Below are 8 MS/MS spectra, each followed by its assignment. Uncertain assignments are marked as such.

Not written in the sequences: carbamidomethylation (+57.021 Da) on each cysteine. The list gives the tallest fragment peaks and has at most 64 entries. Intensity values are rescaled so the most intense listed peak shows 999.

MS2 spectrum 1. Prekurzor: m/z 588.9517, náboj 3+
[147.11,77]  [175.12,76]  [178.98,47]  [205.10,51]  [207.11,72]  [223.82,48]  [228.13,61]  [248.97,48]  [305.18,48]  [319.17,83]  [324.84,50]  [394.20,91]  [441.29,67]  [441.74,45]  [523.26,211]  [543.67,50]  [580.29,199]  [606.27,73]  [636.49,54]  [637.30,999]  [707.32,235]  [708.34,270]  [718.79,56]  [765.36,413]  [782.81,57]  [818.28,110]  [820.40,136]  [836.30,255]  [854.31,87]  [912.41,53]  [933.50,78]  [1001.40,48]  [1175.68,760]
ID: NSQQCTLILTEGDSAK
Posterior probability: 90%
Could also be: n/a
Chemical formula: C71H121N21O29S | Theoretical neutral mass: 1763.8360 Da | Bonds covered: 6 of 15
Peak identities:
y1 147.11
y3 305.18
y6 606.27
y7 707.32
y8 820.40
y9 933.50

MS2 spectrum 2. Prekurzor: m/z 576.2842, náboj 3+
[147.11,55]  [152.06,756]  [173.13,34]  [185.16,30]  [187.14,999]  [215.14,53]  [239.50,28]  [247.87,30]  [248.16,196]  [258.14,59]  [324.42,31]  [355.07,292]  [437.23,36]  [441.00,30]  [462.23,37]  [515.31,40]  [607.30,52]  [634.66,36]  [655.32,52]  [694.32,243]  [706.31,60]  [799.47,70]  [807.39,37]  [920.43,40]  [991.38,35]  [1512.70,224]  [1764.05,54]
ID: TLGFKEEDLSTEETK
Posterior probability: 90%
Could also be: n/a
Chemical formula: C74H119N17O30 | Theoretical neutral mass: 1725.8309 Da | Bonds covered: 6 of 14 | Organism: Caenorhabditis elegans
Peak identities:
y1 147.11
a2 187.14
b2 215.14
y2 248.16
int. KE 258.14
int. GFKE 462.23
y5 607.30
y6 694.32
b8 920.43
y13 1512.70

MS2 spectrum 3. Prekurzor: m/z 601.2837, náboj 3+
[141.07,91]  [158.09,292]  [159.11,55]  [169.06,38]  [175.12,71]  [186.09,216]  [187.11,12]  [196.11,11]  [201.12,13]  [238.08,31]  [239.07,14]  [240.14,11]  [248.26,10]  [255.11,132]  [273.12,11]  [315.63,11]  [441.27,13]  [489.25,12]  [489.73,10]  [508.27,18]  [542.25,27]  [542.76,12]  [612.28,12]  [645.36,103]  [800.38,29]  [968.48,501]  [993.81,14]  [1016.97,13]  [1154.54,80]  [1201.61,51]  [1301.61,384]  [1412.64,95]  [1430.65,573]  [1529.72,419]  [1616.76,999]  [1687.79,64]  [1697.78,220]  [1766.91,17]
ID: NASVEFADAHDRWQR
Posterior probability: 99%
Could also be: n/a
Chemical formula: C77H112N26O25 | Theoretical neutral mass: 1800.8292 Da | Bonds covered: 11 of 14 | Organism: Caenorhabditis elegans
Peak identities:
a2 158.09
int. SV-CO 159.11
b2-NH3 169.06
y1 175.12
b2 186.09
int. SV 187.11
b3-H2O 255.11
b3 273.12
y3 489.25
y8++ 542.25
y4 645.36
y7 968.48
y9 1154.54
y10 1301.61
y11-H2O 1412.64
y11 1430.65
y12 1529.72
y13 1616.76
y14 1687.79

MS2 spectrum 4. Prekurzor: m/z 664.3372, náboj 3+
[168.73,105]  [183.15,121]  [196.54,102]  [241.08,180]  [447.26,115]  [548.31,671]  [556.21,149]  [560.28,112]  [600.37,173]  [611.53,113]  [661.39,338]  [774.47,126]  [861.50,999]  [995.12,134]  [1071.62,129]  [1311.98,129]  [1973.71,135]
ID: EDEEFNVGPLSILTNSVK
Posterior probability: 90%
Could also be: n/a
Chemical formula: C87H139N21O32 | Theoretical neutral mass: 1989.9895 Da | Bonds covered: 6 of 17 | Organism: Caenorhabditis elegans
Peak identities:
y4 447.26
y5 548.31
y6 661.39
y7 774.47
y8 861.50
y10 1071.62

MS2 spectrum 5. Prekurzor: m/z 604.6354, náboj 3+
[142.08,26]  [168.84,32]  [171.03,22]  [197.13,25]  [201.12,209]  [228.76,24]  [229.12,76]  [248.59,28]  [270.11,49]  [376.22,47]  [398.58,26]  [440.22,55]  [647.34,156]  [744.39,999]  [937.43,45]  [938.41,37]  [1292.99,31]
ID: SDNWHTITLPGDVAASK
Posterior probability: 60%
Could also be: n/a
Peak identities:
int. PGD 270.11
y4 376.22
int. PGDVA 440.22
y7 647.34
y8 744.39
b8-H2O 937.43
b8-NH3 938.41

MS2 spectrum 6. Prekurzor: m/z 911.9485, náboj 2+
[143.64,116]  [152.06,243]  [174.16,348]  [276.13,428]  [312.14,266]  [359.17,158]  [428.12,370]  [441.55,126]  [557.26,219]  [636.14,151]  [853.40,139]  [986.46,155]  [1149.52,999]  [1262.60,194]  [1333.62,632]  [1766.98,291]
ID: FQTIAIYSVQDHNMR
Posterior probability: 90%
Could also be: n/a
Chemical formula: C80H123N23O24S | Theoretical neutral mass: 1821.8832 Da | Bonds covered: 6 of 14 | Organism: Caenorhabditis elegans
Peak identities:
b2 276.13
b3-H2O 359.17
y4 557.26
y8 986.46
y9 1149.52
y10 1262.60
y11 1333.62

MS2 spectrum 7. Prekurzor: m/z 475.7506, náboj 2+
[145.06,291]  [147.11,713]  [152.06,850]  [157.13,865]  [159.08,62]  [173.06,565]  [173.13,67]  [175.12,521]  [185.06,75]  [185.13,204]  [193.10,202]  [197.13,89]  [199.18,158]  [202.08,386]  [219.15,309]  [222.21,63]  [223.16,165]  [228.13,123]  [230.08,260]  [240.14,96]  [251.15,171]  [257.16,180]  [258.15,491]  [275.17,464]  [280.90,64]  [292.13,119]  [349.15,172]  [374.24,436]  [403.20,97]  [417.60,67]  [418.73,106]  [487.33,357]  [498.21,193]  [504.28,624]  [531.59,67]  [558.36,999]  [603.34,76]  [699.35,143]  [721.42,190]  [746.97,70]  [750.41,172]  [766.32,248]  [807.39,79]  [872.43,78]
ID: DGGYAIVQK
Posterior probability: 99%
Could also be: n/a
Chemical formula: C42H67N11O14 | Theoretical neutral mass: 949.4869 Da | Bonds covered: 6 of 8
Peak identities:
a2 145.06
y1 147.11
int. AI-CO 157.13
b2 173.06
int. AI 185.13
a3 202.08
int. VQ 228.13
b3 230.08
y2-H2O 257.16
y2-NH3 258.15
int. GYA 292.13
int. GGYA 349.15
y3 374.24
y4 487.33
y5 558.36
y6 721.42

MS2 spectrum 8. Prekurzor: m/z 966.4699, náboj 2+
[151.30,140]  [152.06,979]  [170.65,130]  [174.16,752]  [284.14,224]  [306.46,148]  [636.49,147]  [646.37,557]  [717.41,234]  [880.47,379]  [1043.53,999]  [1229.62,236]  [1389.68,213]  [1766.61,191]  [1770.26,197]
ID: ATQELCSVYYAPINFR
Posterior probability: 90%
Could also be: n/a
Chemical formula: C87H130N22O26S | Theoretical neutral mass: 1930.9247 Da | Bonds covered: 6 of 15 | Organism: Caenorhabditis elegans
Peak identities:
y5 646.37
y6 717.41
y7 880.47
y8 1043.53
y10 1229.62
y11 1389.68

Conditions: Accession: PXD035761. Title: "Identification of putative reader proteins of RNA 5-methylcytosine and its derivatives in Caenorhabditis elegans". The sample is from Caenorhabditis elegans. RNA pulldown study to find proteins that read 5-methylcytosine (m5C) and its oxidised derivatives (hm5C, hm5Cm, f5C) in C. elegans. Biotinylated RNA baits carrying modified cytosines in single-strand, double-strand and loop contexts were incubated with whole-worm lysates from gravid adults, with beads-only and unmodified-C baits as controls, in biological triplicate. Digestion: trypsin. Analysis was carried out on Q Exactive. The peak lists were processed by MaxQuant, which moves fragments of known charge to their 1+ m/z.